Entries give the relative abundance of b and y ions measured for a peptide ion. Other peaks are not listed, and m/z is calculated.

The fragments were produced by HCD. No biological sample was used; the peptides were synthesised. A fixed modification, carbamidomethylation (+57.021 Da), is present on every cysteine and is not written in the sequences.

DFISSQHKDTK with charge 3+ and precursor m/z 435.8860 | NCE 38
248.160 1.00 y2; 147.113 0.97 y1; 465.736 0.41 y8++; 263.103 0.33 b2; 491.282 0.30 y4; 628.341 0.26 y5; 363.187 0.20 y3; 930.464 0.17 y8; 522.278 0.14 y9++; 843.432 0.11 y7
422.220 0.11 y7++

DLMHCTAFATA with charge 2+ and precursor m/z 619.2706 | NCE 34
191.103 1.00 y2; 829.333 0.69 b7; 976.402 0.45 b8; 497.218 0.23 b4; 758.296 0.22 b6; 1047.439 0.21 b9; 657.248 0.20 b5; 229.118 0.16 b2; 415.170 0.06 b7++; 262.140 0.05 y3
488.704 0.04 b8++; 379.652 0.03 b6++; 574.747 0.02 b10++; 360.159 0.02 b3

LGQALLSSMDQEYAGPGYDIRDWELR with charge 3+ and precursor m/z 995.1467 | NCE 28
1194.532 1.00 y20++; 370.208 0.80 b4; 299.171 0.73 b3; 1251.074 0.72 y21++; 483.293 0.60 b5; 1151.016 0.35 y19++; 603.325 0.32 y4; 984.466 0.30 y16++; 1307.616 0.28 y22++; 596.377 0.25 b6
288.203 0.24 y2; 738.865 0.21 y12++; 1041.979 0.20 y17++; 987.537 0.20 y7; 1343.134 0.17 y23++; 1107.500 0.16 y18++; 855.915 0.16 y14++; 494.272 0.13 y7++; 774.384 0.13 y13++; 710.354 0.09 y11++
171.113 0.09 b2; 175.119 0.09 y1; 1436.673 0.07 b13; 683.409 0.06 b7; 920.437 0.06 y15++; 718.352 0.03 y5; 551.786 0.03 y8++; 770.441 0.02 b8; 1016.508 0.02 b10; 1273.609 0.02 b12
417.246 0.02 y3; 437.730 0.02 y6++

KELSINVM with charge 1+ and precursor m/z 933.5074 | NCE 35
371.229 1.00 b3; 571.345 1.00 b5; 458.261 0.72 b4; 258.145 0.59 b2; 784.456 0.55 b7; 685.388 0.53 b6; 249.127 0.11 y2; 363.170 0.08 y3; 150.058 0.04 y1; 476.254 0.03 y4